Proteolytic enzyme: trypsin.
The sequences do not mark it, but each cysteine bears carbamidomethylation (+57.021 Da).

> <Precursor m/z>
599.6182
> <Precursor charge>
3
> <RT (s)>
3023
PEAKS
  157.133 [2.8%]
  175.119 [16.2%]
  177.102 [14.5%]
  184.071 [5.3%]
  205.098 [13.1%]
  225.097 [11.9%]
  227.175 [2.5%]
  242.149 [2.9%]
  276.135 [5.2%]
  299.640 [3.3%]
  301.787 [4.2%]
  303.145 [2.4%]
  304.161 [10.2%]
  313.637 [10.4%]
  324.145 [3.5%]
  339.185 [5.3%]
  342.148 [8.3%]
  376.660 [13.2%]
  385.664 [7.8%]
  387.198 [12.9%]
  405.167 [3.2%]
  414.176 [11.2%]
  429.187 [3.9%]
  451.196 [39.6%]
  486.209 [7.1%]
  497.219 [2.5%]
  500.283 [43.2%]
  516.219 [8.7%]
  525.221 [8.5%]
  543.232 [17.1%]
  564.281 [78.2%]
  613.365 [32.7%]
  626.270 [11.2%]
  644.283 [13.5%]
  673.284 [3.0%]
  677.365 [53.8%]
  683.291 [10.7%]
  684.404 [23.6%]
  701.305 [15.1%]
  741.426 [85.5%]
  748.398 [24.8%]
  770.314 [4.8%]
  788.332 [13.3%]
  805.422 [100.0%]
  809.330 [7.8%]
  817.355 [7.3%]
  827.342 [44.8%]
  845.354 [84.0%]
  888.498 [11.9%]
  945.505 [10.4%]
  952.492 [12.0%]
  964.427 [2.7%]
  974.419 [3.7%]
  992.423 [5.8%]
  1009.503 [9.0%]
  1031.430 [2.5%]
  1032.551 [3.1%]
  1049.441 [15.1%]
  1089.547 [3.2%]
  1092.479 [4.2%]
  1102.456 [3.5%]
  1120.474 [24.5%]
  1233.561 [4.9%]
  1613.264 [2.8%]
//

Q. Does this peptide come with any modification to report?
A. Yes, it is modified: oxidation on M16.

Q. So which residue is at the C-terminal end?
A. R, arginine.

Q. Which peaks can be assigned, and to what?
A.
175.119  y1 +R
304.161  y2 +E
451.196  y3 +M[Oxidation]
564.281  y4 +L
677.365  y5 +L
339.185  y5++
748.398  y6 +A
805.422  y7 +G
952.492  y8 +F
1009.503  y9 +G
225.097  b2 +HS
429.187  b4 +FG
486.209  b5 +G
543.232  b6 +G
644.283  b7 +T
701.305  b8 +G
788.332  b9 +S
845.354  b10 +G
992.423  b11 +F
1049.441  b12 +G
525.221  b12++
1120.474  b13 +A
1233.561  b14 +L
387.198  y3-CH4SO
500.283  y4-CH4SO
613.365  y5-CH4SO
684.404  y6-CH4SO
741.426  y7-CH4SO
888.498  y8-CH4SO
1032.551  y10-CH4SO
626.270  b7-H2O
313.637  b7-H2O++
683.291  b8-H2O
342.148  b8-H2O++
770.314  b9-H2O
385.664  b9-H2O++
827.342  b10-H2O
414.176  b10-H2O++
974.419  b11-H2O
1031.430  b12-H2O
516.219  b12-H2O++
1102.456  b13-H2O
817.355  a10
964.427  a11
1092.479  a13
177.102  int(FG-CO)
205.098  int(FG)
227.175  int(LL)
242.149  int(GAL)
276.135  int(FGA)

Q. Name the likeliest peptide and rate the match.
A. HSFGGGTGSGFGALLM[Oxidation]ER
Confidence: high

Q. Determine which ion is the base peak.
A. Identity of m/z 805.422: y7 - the last 7 residues (GALLMER), charge 1+.

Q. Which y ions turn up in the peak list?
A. y1, y2, y3, y4, y5, y6, y7, y8 and y9.

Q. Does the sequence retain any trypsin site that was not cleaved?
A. There are none.

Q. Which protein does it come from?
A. Tubulin alpha chain (SMACR_08161, A0A8S8ZBB6), residues 48 to 65.